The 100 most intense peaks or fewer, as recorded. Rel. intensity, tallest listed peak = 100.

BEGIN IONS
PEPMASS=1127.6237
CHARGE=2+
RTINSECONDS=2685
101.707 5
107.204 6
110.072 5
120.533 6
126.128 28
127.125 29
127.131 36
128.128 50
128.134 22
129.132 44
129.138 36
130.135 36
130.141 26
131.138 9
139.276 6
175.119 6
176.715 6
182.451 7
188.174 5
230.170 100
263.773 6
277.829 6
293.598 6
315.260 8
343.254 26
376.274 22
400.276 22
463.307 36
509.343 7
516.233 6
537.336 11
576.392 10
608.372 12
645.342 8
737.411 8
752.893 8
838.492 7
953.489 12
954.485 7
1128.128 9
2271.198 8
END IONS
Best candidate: (+229.16)-LGHAETDEQLQNIISK(+229.16)
Estimated confidence: 0.99
PTMs: a TMT 6/10/11-plex tag on the N-terminus and a TMT 6/10/11-plex tag on K16
Chemical formula: C92[13C]8H166N24[15N]2O32
Mass error: -1.9 ppm
Share of listed intensity explained: 84%
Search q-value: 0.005
Source protein: Proteasome adapter and scaffold protein ECM29 (Ecpas, Q6PDI5)
Protein positions: 17-32
Protein's organism: Mus musculus
Precursor neutral mass: 2253.233 Da
Order not shown by the fragments: T6-D7, E8-I13
Matched peaks: 110.07 H immonium; 126.13 tag reporter; 127.13 tag reporter; 127.13 tag reporter; 128.13 tag reporter; 128.13 tag reporter; 129.13 tag reporter; 129.14 tag reporter; 130.14 tag reporter; 130.14 tag reporter; 131.14 tag reporter; 230.17 cleaved tag; 315.26 a1; 343.25 b1; 376.27 y1; 400.28 b2; 463.31 y2; 509.34 a3; 537.34 b3; 576.39 y3; 608.37 b4; 737.41 b5; 953.49 b7; 954.49 b7 isotope

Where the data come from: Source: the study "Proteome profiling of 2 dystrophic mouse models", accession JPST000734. The sample was taken from Mus musculus. Experimental condition: strain: C57BL/6 background; material: tibialis anterior muscle; health: mixed: healthy and Duchenne muscular dystrophy models; multiplexed genotypes: wild type, mdx, mdx52 (3 mice each); fraction: IEF fraction 59. Protease used: trypsin. Measured on Q Exactive (HCD).